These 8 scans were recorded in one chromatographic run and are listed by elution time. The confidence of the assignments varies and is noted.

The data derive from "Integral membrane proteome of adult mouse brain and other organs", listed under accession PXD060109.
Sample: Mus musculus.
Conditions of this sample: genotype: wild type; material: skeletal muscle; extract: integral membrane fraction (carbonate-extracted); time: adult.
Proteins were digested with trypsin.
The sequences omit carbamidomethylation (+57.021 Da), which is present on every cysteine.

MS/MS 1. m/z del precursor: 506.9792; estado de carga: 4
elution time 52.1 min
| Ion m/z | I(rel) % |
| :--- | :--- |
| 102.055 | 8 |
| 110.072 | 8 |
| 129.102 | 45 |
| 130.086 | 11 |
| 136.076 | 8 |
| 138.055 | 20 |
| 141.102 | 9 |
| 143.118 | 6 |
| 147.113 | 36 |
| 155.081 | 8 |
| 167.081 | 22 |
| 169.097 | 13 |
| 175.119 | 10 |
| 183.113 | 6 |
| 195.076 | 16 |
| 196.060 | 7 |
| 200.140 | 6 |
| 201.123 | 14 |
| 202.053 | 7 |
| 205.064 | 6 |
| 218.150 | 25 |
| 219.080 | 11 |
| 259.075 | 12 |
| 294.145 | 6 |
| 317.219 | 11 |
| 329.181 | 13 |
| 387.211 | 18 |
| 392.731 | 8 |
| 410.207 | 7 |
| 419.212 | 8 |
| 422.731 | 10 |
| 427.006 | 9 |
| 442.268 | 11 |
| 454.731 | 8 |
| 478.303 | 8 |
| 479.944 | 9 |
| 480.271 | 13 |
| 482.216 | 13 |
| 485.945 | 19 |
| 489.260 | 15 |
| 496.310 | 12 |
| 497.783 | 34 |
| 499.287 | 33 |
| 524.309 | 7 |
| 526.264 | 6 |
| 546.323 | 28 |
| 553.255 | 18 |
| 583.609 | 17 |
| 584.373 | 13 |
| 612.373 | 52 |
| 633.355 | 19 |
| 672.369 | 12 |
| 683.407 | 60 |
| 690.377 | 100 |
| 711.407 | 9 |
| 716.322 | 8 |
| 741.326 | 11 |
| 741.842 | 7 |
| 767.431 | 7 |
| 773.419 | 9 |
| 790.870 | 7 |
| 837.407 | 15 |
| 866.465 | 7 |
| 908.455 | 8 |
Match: EM(+15.99)PAVHEQKDQYAFCR (90%)
Mass error: -0.2 ppm; Intensity explained: 12%; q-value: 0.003; Protein's organism: Mus musculus
Peak annotations: [(175.119, "y1"), (482.216, "y3"), (553.255, "y4"), (716.322, "y5"), (741.326, "y11++"), (790.870, "y12++"), (583.609, "y14+++"), (259.075, "b2-H2O"), (102.055, "a1"), (110.072, "H immonium"), (136.076, "Y immonium")]
Another precursor seems to contribute: KAEIGIAM(+15.99)GSGTAVAK/3 at m/z 507.28, with y1 147.113, b2 200.140, y2 218.150, y3 317.219, b3 329.181, b4 442.268, b5 499.287, y6 546.323, b6 612.373, y7 633.355, b7 683.407, y8 690.377, y9 837.407, y10 908.455

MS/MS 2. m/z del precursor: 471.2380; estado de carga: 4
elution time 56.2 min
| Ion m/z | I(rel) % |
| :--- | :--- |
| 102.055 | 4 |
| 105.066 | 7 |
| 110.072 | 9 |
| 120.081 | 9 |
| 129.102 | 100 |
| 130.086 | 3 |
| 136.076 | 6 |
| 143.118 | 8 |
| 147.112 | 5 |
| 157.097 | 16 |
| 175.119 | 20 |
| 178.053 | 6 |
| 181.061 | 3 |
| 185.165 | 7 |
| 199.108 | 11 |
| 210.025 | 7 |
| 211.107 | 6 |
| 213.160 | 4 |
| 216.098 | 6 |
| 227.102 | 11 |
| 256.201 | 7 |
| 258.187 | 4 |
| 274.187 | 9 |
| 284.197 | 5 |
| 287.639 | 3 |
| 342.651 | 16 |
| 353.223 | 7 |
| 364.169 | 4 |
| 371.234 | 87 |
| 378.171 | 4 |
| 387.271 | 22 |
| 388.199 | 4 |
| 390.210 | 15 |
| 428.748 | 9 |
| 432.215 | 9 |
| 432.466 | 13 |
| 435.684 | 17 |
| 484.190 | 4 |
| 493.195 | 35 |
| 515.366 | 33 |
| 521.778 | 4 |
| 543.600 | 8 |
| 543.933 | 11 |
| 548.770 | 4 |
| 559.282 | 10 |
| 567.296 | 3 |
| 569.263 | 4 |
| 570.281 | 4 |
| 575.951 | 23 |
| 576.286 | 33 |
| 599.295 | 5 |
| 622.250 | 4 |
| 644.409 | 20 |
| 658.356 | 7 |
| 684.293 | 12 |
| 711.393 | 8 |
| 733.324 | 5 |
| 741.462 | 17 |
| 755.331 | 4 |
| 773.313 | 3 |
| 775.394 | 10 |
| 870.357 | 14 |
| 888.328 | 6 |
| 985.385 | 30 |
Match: GVPGREEDADDPEKIVR (99%)
Mass error: +0.0 ppm; Intensity explained: 61%; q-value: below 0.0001; Protein's organism: Mus musculus
Peak annotations: [(175.119, "y1"), (274.187, "y2"), (387.271, "y3"), (515.366, "y4"), (258.187, "y4++"), (644.409, "y5"), (741.462, "y6"), (371.234, "y6++"), (428.748, "y7++"), (521.778, "y9++"), (543.600, "y14+++"), (575.951, "y15+++"), (432.215, "y15++++"), (157.097, "b2"), (684.293, "b13++"), (129.102, "a2"), (185.165, "int(IV-CO)"), (199.108, "int(PE-CO)"), (213.160, "int(IV)"), (227.102, "int(PE)"), (102.055, "E immonium"), (432.466, "y15++++ iso1"), (543.933, "y14+++ iso1"), (576.286, "y15+++ iso1")]

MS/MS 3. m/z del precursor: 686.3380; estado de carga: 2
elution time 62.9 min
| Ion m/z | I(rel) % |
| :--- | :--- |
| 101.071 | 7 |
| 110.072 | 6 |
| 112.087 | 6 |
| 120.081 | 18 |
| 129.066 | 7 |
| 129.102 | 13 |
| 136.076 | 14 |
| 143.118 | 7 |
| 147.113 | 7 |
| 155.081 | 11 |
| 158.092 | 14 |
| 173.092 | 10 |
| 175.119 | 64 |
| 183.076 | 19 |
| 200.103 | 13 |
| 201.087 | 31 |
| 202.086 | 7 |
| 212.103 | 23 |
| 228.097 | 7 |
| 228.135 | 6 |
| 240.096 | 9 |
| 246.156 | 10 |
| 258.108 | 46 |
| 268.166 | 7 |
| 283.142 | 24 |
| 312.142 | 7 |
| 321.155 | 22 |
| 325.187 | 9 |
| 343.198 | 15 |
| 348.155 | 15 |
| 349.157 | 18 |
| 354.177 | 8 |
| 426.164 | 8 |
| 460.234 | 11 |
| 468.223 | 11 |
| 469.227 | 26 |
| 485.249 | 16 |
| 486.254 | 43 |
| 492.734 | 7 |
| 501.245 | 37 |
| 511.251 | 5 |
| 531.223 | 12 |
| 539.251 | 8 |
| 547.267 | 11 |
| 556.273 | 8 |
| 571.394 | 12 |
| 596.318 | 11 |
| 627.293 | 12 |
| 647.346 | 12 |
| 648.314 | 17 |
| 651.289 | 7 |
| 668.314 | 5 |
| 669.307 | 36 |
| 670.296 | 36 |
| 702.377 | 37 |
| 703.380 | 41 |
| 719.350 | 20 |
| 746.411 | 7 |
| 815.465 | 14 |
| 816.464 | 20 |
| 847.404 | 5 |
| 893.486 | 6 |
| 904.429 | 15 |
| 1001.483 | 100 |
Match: EAGLPGQATSPMGR (99%)
Mass error: +0.1 ppm; Intensity explained: 44%; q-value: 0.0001; Protein's organism: Mus musculus
Peak annotations: [(175.119, "y1"), (460.234, "y4"), (547.267, "y5"), (648.314, "y6"), (719.350, "y7"), (847.404, "y8"), (904.429, "y9"), (1001.483, "y10"), (501.245, "y10++"), (201.087, "b2"), (258.108, "b3"), (158.092, "y1-NH3"), (492.734, "y10-NH3++"), (183.076, "b2-H2O"), (240.096, "b3-H2O"), (173.092, "a2"), (268.166, "int(GLP)"), (283.142, "int(PGQ)"), (325.187, "int(GLPG)"), (354.177, "int(PGQA)"), (101.071, "Q immonium"), (112.087, "R-NH3 immonium")]

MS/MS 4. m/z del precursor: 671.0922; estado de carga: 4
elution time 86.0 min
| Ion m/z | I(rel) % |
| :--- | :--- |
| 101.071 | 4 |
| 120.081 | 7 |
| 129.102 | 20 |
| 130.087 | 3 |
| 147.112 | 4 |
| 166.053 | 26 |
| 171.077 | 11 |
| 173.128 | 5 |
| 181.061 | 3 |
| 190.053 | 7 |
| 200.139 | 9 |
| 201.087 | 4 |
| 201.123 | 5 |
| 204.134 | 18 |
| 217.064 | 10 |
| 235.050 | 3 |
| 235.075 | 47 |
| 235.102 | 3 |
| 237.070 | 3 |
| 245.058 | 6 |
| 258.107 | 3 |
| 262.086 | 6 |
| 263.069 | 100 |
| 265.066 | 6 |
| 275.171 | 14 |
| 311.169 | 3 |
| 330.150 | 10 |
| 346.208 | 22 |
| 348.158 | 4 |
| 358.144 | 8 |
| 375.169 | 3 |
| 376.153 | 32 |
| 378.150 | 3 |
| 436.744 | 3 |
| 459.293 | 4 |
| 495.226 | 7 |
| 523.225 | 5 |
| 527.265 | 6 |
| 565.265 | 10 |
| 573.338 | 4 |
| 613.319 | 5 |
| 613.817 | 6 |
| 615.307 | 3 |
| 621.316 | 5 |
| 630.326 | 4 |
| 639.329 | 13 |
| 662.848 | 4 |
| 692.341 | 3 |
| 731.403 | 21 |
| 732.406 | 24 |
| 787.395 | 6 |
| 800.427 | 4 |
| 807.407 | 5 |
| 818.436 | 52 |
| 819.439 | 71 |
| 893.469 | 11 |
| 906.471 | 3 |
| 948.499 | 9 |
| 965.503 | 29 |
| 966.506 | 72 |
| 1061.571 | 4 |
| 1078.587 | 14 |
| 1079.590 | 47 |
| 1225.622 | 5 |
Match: LSQDKQSLAEEQVTAFVNKPSM(+15.99)SK (90%)
Mass error: +0.7 ppm; Intensity explained: 12%; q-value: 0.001; Protein's organism: Mus musculus
Peak annotations: [(147.112, "y1"), (565.265, "y5"), (807.407, "y7"), (906.471, "y8"), (527.265, "y9++"), (1225.622, "y11"), (613.319, "y11++"), (662.848, "y12++"), (201.123, "b2"), (787.395, "b7"), (615.307, "b11++"), (129.102, "y1-H2O"), (130.087, "y1-NH3"), (311.169, "b3-H2O"), (173.128, "a2"), (101.071, "Q immonium"), (120.081, "F immonium"), (613.817, "y11++ iso1")]
Another precursor seems to contribute: NM(+15.99)LFSGTNIAAGK/2 at m/z 670.34, with y2 204.134, b2 262.086, y3 275.171, y4 346.208, b3 375.169, y5 459.293, y6 573.338, y8 731.403, y9 818.436, y10 965.503, y11 1078.587

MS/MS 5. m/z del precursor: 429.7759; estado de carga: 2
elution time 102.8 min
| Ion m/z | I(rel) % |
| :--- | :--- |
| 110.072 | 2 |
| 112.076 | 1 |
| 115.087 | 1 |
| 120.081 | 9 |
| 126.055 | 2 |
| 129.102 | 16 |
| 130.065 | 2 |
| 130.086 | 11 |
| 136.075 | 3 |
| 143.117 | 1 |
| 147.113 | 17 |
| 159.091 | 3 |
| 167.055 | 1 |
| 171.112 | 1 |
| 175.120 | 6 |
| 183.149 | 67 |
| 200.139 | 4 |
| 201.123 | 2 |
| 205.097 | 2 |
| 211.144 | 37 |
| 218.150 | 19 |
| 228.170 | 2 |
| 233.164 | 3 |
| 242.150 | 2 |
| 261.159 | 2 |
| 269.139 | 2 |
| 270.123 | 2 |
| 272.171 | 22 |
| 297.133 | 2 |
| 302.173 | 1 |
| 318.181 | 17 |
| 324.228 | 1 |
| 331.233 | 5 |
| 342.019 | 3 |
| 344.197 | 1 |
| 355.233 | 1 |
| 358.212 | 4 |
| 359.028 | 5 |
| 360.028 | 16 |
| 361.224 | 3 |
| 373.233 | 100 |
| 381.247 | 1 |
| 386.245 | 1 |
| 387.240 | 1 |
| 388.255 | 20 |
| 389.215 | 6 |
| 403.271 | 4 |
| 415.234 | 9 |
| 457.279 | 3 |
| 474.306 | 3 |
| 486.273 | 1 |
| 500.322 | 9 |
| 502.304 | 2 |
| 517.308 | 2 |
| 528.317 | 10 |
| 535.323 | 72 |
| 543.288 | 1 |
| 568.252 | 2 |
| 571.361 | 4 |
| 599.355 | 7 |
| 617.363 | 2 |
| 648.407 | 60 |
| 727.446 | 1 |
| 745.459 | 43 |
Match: LPLFGLAK (99%)
Mass error: -0.3 ppm; Intensity explained: 83%; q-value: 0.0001; Protein's organism: Mus musculus
Peak annotations: [(147.113, "y1"), (218.150, "y2"), (331.233, "y3"), (388.255, "y4"), (535.323, "y5"), (648.407, "y6"), (745.459, "y7"), (373.233, "y7++"), (211.144, "b2"), (324.228, "b3"), (528.317, "b5"), (129.102, "y1-H2O"), (130.086, "y1-NH3"), (200.139, "y2-H2O"), (201.123, "y2-NH3"), (183.149, "a2"), (500.322, "a5"), (143.117, "int(GL-CO)"), (171.112, "int(GL)"), (205.097, "int(FG)"), (233.164, "int(LF-CO)"), (242.150, "int(GLA)"), (261.159, "int(LF)"), (318.181, "int(LFG)"), (358.212, "int(PLF)"), (389.215, "int(FGLA)"), (415.234, "int(PLFG)"), (599.355, "int(PLFGLA)"), (120.081, "F immonium")]

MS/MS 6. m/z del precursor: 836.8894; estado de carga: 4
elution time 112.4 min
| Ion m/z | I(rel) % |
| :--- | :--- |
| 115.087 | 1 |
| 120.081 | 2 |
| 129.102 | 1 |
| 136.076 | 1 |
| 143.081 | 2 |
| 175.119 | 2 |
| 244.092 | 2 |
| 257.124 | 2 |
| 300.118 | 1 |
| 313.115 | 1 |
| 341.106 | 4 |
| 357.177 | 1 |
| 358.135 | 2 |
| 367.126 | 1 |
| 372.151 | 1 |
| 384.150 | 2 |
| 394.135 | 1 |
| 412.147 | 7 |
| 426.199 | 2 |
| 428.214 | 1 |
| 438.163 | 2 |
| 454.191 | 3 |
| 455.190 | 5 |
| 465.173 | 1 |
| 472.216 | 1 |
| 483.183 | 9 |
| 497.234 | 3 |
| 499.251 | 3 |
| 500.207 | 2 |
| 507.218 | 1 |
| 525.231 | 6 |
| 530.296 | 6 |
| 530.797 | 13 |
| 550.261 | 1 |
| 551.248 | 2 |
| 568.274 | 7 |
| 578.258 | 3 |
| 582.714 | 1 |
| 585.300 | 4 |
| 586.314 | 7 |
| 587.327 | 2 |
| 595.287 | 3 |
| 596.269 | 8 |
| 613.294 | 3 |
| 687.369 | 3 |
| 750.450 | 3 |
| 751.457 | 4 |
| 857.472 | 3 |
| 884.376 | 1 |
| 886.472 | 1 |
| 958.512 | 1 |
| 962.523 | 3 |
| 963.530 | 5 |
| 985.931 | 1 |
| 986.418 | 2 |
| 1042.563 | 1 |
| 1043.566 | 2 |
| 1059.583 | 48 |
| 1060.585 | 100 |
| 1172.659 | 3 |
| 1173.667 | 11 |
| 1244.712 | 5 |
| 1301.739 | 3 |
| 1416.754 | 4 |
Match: (+42.01)-MEAAHSKSTEECLSYFGVSETTGLTPDQVK (60%)
Peak annotations: [(586.314, "y5"), (687.369, "y6"), (857.472, "y8"), (958.512, "y9"), (1059.583, "y10"), (530.296, "y10++"), (884.376, "b8"), (985.931, "b17++"), (129.102, "y1-H2O"), (455.190, "int(SYFG)"), (120.081, "F immonium"), (136.076, "Y immonium")]

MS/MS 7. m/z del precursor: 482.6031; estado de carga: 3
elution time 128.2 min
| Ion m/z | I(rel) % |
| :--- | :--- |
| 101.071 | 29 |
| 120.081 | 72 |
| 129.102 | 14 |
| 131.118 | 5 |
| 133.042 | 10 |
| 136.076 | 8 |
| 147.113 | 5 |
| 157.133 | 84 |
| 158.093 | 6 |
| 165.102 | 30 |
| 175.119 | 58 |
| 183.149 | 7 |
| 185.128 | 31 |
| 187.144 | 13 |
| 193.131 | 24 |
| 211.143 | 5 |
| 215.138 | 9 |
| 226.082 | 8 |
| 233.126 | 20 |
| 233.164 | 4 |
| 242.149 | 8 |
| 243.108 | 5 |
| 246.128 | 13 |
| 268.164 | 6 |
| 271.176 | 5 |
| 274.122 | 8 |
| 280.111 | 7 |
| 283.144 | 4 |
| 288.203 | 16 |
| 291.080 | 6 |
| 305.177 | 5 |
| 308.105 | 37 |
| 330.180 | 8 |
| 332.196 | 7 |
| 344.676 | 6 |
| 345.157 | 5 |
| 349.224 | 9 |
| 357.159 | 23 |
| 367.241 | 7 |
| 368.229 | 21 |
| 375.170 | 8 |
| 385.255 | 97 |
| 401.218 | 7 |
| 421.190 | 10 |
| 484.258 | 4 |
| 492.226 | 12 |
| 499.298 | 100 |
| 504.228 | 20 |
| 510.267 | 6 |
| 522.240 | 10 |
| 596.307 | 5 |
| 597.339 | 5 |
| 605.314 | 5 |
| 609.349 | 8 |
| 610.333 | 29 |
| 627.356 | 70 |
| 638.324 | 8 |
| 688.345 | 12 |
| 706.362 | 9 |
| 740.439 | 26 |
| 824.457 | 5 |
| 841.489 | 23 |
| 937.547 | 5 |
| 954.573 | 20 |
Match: ALFCLTLQNPLR (99%)
Mass error: +1.0 ppm; Intensity explained: 81%; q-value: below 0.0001; Protein's organism: Mus musculus
Peak annotations: [(175.119, "y1"), (288.203, "y2"), (385.255, "y3"), (193.131, "y3++"), (499.298, "y4"), (627.356, "y5"), (740.439, "y6"), (841.489, "y7"), (954.573, "y8"), (185.128, "b2"), (332.196, "b3"), (492.226, "b4"), (605.314, "b5"), (706.362, "b6"), (158.093, "y1-NH3"), (271.176, "y2-NH3"), (368.229, "y3-NH3"), (610.333, "y5-NH3"), (824.457, "y7-NH3"), (937.547, "y8-NH3"), (688.345, "b6-H2O"), (157.133, "a2"), (183.149, "int(PL-CO)"), (187.144, "int(LT-CO)"), (211.143, "int(PL)"), (215.138, "int(LT)"), (242.149, "int(LQ)"), (243.108, "int(QN)"), (246.128, "int(CL-CO)"), (274.122, "int(CL)"), (280.111, "int(FC-CO)"), (308.105, "int(FC)"), (357.159, "int(CLT-H2O)"), (375.170, "int(CLT)"), (421.190, "int(LFC)"), (522.240, "int(FCLT)"), (101.071, "Q immonium"), (120.081, "F immonium"), (133.042, "C(cam) immonium")]

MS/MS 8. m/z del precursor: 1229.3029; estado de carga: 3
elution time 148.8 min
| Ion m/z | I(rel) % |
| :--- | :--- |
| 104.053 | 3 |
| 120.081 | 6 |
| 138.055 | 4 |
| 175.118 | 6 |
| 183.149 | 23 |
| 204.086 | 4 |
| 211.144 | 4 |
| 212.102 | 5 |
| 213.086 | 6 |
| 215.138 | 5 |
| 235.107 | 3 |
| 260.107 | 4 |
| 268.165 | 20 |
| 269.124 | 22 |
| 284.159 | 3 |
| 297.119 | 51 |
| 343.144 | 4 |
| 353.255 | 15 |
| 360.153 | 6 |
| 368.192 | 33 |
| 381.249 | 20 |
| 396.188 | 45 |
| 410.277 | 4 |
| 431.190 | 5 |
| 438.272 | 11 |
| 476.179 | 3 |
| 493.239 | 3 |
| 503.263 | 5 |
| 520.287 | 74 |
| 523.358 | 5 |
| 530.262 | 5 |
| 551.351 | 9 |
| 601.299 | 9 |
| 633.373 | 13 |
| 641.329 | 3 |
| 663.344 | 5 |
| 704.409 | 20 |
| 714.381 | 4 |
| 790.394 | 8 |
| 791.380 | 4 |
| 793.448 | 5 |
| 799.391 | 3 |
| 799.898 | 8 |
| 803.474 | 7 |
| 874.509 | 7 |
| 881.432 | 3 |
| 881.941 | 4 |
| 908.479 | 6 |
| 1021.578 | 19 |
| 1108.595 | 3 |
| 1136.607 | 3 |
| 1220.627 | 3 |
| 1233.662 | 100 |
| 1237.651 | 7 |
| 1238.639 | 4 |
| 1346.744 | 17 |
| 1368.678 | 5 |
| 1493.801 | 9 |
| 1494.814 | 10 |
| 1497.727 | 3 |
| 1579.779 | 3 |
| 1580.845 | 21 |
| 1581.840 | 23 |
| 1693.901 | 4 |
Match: (-17.03)-QGGAVPIGIGIGNADISEMQTISFIPDFAVAIPTFR (90%)
Mass error: +0.2 ppm; Intensity explained: 84%; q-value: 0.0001; Protein's organism: Mus musculus
Peak annotations: [(175.118, "y1"), (520.287, "y4"), (633.373, "y5"), (704.409, "y6"), (803.474, "y7"), (874.509, "y8"), (1021.578, "y9"), (1136.607, "y10"), (1233.662, "y11"), (1346.744, "y12"), (1493.801, "y13"), (1580.845, "y14"), (297.119, "b4"), (396.188, "b5"), (493.239, "b6"), (663.344, "b8"), (503.263, "y4-NH3"), (269.124, "a4"), (368.192, "a5"), (183.149, "int(PI-CO)"), (211.144, "int(PI)"), (213.086, "int(PD)"), (215.138, "int(TI)"), (235.107, "int(SF)"), (260.107, "int(MQ)"), (268.165, "int(AVP)"), (360.153, "int(PDF)"), (381.249, "int(AVPI)"), (431.190, "int(PDFA)"), (438.272, "int(PIGIG)"), (476.179, "int(SEMQ)"), (530.262, "int(PDFAV)"), (551.351, "int(PIGIGI)"), (601.299, "int(PDFAVA)"), (104.053, "M immonium"), (120.081, "F immonium"), (1494.814, "y13 iso1"), (1581.840, "y14 iso1")]